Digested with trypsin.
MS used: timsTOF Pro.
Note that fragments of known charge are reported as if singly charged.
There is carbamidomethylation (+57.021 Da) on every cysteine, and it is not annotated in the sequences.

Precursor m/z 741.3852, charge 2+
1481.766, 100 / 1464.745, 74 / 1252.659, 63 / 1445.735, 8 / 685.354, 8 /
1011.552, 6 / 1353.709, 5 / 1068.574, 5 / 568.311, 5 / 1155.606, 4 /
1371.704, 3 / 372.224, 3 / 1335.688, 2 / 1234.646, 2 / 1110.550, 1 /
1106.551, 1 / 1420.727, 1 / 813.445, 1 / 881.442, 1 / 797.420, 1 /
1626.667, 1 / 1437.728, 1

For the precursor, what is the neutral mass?
1480.756 Da, which is the difference m/z − 1.00728 multiplied by 2.

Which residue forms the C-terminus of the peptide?
That is lysine (K).

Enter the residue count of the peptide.
It contains 15 residues.

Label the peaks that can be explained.
  372.224 y4
  685.354 y7 +PSE
  813.445 y8 +K
  1011.552 y10 +PT
  1068.574 y11 +G
  1155.606 y12 +S
  1252.659 y13 +P
  1353.709 y14 +T
  797.420 b8
  1110.550 b11 +PSE
  1234.646 y13-H2O
  1335.688 y14-H2O
  1481.766 p
  568.311 internal PSGPTK

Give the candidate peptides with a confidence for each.
#1 QTPSGPTKPSEGPAK (confidence 99%)

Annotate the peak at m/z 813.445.
At m/z 813.445 the ion is y8, which denotes the last 8 residues (KPSEGPAK), charge 1+.

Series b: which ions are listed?
b8 and b11.

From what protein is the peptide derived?
Leiomodin-1 (LMOD1, P29536), residues 294 to 308.

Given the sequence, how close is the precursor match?
Computed m/z 741.3834, giving +2.5 ppm error.